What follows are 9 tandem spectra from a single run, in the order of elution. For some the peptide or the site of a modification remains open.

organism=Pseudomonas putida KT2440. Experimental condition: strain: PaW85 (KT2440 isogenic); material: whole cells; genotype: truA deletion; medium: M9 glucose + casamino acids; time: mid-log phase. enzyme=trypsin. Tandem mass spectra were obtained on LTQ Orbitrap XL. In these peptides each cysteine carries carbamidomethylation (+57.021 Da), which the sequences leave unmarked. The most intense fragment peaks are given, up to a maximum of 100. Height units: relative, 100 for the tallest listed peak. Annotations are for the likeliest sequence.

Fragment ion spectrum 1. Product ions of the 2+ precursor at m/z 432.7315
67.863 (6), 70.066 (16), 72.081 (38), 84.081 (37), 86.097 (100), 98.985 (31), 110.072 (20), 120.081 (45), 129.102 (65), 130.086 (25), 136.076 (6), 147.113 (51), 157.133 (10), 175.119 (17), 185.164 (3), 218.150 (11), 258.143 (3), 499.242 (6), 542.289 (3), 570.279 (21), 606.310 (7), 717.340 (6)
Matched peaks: none made
Leading candidate: none found

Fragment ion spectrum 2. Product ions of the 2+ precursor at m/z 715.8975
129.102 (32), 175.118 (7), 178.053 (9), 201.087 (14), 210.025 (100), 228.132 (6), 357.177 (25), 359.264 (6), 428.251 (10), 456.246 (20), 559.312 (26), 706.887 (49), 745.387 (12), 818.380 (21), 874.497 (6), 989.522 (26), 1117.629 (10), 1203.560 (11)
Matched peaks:
175.118 → y1
201.087 → b2
428.251 → internal AIKD
559.312 → y9^2
706.887 → parent-18^2
874.497 → y7
989.522 → y8
Leading candidate: EAIKDSKLELER
Assignment confidence: 90%
Close rivals: n/a
Monoisotopic mass: 1429.7777 Da | From protein: OmpA family protein (PP_1128, Q88NS6)

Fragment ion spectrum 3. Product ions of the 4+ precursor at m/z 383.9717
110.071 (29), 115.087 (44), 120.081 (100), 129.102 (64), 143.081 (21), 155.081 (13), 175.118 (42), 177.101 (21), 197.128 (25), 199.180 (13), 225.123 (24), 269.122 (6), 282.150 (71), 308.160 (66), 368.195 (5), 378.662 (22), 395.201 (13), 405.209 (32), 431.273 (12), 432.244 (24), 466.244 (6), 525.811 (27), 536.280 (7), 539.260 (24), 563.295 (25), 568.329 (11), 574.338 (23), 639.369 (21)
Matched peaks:
110.071 → imm H
115.087 → a2
129.102 → y1-18
143.081 → b2
269.122 → b4-18
368.195 → b5-18
431.273 → y4
432.244 → y8-17^2
525.811 → y10^2
568.329 → y5
574.338 → y11^2
639.369 → y6
Leading candidate: AAGSVPGIQIAHAGRK
Assignment confidence: 80%
Close rivals: AAGSVPGLQIAHAGRK (10%)
These differ only by I and L, which have the same mass.

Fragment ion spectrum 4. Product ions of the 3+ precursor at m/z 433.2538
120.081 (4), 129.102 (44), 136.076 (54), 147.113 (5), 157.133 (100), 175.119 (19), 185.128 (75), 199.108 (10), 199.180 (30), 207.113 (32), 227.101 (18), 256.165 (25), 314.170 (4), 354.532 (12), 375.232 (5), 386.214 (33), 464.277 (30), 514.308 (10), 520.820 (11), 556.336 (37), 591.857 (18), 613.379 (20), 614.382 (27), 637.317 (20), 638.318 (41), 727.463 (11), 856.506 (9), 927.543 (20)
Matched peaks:
175.119 → y1
927.543 → y9
Leading candidate: KELAALAPLSER
Assignment confidence: 50%
Close rivals: KELTGVPRELR (5%)
Another sequence also explains some of the peaks.

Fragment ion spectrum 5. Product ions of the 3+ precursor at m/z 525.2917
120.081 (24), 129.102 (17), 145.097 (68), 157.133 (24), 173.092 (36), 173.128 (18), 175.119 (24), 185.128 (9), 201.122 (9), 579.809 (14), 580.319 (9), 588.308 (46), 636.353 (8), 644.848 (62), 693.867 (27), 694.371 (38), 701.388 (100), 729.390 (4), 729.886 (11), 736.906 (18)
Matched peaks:
145.097 → a2
157.133 → internal AL-28
173.092 → b2
175.119 → y1
185.128 → internal AL
588.308 → y9^2
644.848 → y10^2
701.388 → y11^2
736.906 → y12^2
Leading candidate: TALLNYRWPGNIR
Assignment confidence: 90%
Close rivals: n/a
Monoisotopic mass: 1572.8525 Da | From protein: Alginate biosynthesis transcriptional regulatory protein AlgB (algB, Q88RJ6)

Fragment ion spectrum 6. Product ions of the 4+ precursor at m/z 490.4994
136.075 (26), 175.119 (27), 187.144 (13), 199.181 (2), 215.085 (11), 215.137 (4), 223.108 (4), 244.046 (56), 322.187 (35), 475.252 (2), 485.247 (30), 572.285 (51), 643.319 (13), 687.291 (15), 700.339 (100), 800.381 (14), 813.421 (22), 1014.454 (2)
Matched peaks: none made
Leading candidate: none found

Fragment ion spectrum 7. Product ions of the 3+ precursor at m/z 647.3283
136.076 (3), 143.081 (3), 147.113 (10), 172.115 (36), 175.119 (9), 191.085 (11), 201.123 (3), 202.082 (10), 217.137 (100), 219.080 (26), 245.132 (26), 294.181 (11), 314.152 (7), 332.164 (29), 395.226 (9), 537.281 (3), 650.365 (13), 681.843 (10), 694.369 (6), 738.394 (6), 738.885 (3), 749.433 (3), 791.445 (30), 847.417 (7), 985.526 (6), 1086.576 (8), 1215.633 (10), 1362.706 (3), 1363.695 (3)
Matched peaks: none made
Leading candidate: no reliable match

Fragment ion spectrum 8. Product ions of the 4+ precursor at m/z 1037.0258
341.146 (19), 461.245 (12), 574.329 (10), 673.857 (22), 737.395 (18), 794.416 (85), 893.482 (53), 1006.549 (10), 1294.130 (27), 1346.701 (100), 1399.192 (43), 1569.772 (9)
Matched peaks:
341.146 → internal PGDA
461.245 → y4
574.329 → y5
673.857 → y13^2
737.395 → y6
794.416 → y7
893.482 → y8
1346.701 → y13
Leading candidate: SGKRGDIQIQGVGNLLTQM(+15.99)AGCCQPLPGDAIVGYITQGR
Assignment confidence: 60%
Close rivals: n/a

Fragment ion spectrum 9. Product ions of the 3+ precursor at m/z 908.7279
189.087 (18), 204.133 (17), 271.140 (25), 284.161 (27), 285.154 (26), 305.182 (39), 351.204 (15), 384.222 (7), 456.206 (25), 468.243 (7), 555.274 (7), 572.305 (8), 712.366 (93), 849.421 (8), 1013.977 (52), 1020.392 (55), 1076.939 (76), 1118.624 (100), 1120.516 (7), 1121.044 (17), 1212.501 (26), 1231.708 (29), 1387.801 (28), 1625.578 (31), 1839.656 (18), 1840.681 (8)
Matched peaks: none made
Leading candidate: no confident match